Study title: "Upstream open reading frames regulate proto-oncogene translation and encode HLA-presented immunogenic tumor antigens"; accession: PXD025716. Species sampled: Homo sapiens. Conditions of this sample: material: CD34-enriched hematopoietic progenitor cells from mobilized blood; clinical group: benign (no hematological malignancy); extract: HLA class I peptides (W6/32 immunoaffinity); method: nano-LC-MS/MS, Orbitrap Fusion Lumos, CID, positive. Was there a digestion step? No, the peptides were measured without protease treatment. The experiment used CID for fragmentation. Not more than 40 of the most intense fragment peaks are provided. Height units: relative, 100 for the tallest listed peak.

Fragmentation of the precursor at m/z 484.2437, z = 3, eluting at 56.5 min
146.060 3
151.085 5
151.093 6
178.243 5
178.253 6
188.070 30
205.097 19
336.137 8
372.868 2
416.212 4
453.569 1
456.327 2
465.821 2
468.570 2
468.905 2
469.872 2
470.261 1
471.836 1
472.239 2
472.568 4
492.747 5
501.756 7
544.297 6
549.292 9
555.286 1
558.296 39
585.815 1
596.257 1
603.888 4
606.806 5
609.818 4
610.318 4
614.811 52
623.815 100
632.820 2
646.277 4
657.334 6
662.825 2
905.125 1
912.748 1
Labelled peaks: 205.097: y1; 336.137: y2; 606.806: y9 2+; 657.334: y10 2+; 596.257: b5; 501.756: b8 2+; 558.296: b9 2+; 623.815: b10 2+; 492.747: b8-H2O 2+; 549.292: b9-H2O 2+; 614.811: b10-H2O 2+
Ranked matches:
- HTWNGIRHLMW [99%]
PTMs: none; Molecular formula: C67H95N21O14S; Monoisotopic mass: 1449.7088 Da; Explained intensity: 69%; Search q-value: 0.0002; Protein: Succinate dehydrogenase cytochrome b560 subunit, mitochondrial (SDHC, Q99643); Species: Homo sapiens; Precursor neutral mass: 1449.709 Da